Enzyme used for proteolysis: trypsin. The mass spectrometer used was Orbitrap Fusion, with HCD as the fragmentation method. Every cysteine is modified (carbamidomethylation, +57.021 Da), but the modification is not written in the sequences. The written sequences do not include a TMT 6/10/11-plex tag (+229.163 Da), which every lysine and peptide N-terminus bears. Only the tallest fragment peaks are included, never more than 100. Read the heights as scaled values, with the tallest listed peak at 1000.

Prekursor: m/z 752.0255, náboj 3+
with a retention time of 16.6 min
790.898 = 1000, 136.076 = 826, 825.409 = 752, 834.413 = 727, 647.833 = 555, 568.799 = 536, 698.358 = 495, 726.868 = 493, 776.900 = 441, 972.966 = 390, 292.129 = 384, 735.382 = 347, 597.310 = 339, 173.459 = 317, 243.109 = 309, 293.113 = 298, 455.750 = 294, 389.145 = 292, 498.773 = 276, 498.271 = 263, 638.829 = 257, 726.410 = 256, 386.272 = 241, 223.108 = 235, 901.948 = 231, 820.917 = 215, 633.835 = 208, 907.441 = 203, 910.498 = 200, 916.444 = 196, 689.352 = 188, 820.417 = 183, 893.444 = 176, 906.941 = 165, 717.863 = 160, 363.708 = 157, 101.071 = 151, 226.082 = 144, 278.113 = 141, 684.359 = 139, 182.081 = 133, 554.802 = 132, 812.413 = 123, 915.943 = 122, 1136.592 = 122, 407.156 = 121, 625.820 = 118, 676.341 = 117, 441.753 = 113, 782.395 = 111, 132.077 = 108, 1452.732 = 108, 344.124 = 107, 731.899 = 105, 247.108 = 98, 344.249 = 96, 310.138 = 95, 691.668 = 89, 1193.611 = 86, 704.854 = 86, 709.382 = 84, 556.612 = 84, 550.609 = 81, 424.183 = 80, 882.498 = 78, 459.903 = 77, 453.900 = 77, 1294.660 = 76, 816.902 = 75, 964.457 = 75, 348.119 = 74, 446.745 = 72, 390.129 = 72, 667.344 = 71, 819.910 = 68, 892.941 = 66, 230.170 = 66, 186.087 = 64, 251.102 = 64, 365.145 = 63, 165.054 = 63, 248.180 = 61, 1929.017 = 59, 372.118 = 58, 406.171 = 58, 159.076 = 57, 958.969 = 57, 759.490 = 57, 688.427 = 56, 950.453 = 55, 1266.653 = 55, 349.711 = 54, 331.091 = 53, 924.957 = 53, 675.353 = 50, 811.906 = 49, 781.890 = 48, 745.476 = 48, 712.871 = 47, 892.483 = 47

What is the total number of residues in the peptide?
19 residues long.

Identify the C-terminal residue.
Y, tyrosine.

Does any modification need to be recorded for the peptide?
Modifications to report: none.

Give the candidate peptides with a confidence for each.
* RPGGEPSPEGTTGQSYNQY | confident, 99%

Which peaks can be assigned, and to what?
- 101.071: immonium Q
- 136.076: immonium Y
- 159.076: internal-GT
- 182.081: y1
- 186.087: internal-GQ
- 223.108: internal-SY-CO
- 230.170: cleaved tag
- 243.109: internal-NQ
- 251.102: internal-SY
- 278.113: internal-YN
- 292.129: y2-H2O
- 293.113: y2-NH3
- 310.138: y2
- 363.708: b5^2
- 365.145: internal-SYN
- 386.272: b1
- 406.171: y3-H2O
- 407.156: y3-NH3
- 424.183: y3
- 446.745: b7-H2O^2
- 455.750: b7^2
- 568.799: b9^2
- 597.310: b10^2
- 638.829: b11-H2O^2
- 647.833: b11^2
- 689.352: b12-H2O^2
- 698.358: b12^2
- 709.382: b5-NH3
- 717.863: b13-H2O^2
- 726.410: b5
- 726.868: b13^2
- 781.890: b14-H2O^2
- 790.898: b14^2
- 825.409: b15-H2O^2
- 834.413: b15^2
- 882.498: a7
- 892.483: b7-H2O
- 906.941: b16-H2O^2
- 907.441: b16-H2O^2 M+1
- 910.498: b7
- 915.943: b16^2
- 916.444: b16^2 M+1
- 964.457: b17-NH3^2
- 972.966: b17^2
- 1136.592: b9
- 1193.611: b10
- 1294.660: b11
- 1452.732: b13

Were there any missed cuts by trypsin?
No missed cleavages.